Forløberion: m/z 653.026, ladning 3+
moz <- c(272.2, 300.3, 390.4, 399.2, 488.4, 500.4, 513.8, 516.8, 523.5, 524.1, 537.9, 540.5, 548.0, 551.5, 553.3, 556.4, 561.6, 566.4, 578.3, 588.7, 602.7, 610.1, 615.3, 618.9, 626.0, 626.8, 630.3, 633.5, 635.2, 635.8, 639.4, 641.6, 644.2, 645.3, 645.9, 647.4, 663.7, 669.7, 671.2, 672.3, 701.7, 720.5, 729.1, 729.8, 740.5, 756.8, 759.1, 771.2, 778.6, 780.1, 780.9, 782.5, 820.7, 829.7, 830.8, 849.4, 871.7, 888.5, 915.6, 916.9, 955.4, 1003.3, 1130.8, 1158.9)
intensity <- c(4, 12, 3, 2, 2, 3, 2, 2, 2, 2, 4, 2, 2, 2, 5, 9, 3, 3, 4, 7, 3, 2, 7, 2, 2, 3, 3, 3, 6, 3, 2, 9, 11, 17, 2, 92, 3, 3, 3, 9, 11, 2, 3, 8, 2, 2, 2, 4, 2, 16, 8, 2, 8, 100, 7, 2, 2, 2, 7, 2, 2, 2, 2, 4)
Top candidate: LWVTDNHAHTILPALQK (prob. 99%)
Modified residues: none
Cleavages seen: 7 of 16
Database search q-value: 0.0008
Measured neutral mass: 1956.056 Da
Order not shown by the fragments: L1-W2, N6-T10, P13-K17
Marked peaks:
829.7  y15^2+
647.4  precursor-H2O^3+
645.3  b11^2+
780.1  y14^2+
300.3  b2
701.7  b12^2+
556.4  y5
672.3  y12^2+
729.8  y13^2+
820.7  y15-H2O^2+
615.3  b5
272.2  a2
500.4  b4
849.4  b7-NH3
399.2  b3
782.5  y7

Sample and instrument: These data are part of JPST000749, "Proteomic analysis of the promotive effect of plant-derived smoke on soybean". Proteolytic enzyme: trypsin. For these measurements the instrument was LTQ Orbitrap. Fragment m/z values are accurate only to about 0.5.